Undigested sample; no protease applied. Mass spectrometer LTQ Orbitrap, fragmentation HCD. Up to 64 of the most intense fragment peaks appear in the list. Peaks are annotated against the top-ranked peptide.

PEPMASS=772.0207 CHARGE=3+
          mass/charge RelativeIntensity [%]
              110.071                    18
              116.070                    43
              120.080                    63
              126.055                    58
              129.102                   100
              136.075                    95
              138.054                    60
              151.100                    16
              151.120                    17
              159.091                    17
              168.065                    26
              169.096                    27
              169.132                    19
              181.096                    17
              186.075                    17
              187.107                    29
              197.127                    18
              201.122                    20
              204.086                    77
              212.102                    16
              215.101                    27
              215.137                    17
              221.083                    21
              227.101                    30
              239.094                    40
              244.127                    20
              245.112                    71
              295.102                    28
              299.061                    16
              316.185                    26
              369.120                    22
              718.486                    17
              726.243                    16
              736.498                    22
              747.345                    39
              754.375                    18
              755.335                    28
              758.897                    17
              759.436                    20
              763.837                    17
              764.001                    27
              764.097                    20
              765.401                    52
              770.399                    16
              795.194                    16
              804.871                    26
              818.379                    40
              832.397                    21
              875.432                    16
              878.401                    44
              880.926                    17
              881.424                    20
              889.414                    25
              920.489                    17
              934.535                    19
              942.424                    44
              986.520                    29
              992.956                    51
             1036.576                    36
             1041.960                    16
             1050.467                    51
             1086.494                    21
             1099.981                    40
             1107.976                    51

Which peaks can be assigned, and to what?
y1 +P 116.07, y2 +E 245.11, y6 747.35, y7 +A 818.38, y8 +A 889.41, y13^2+ 755.34, y14^2+ +V 804.87, y15^2+ +F 878.40, y16^2+ +Q 942.42, y17^2+ +T 992.96, y18^2+ +D 1050.47, y19^2+ +D 1107.98, b2 +VD 215.10, b19^2+ 1099.98, y2-H2O 227.10, y18-NH3^2+ 1041.96, a2 187.11, F immonium 120.08

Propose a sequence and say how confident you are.
VDDTQFVRFDSDAASQRMEP
P(correct): 99%
Other contenders: none found

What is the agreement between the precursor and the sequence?
The m/z should be 772.0183 in theory, so the error is +3.1 ppm.

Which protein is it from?
HLA class I histocompatibility antigen, A alpha chain (HLA-A, P04439), residues 52 to 71.

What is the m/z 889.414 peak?
The annotation at m/z 889.414 is y8, which stands for the last 8 residues (AASQRMEP), charge 1+.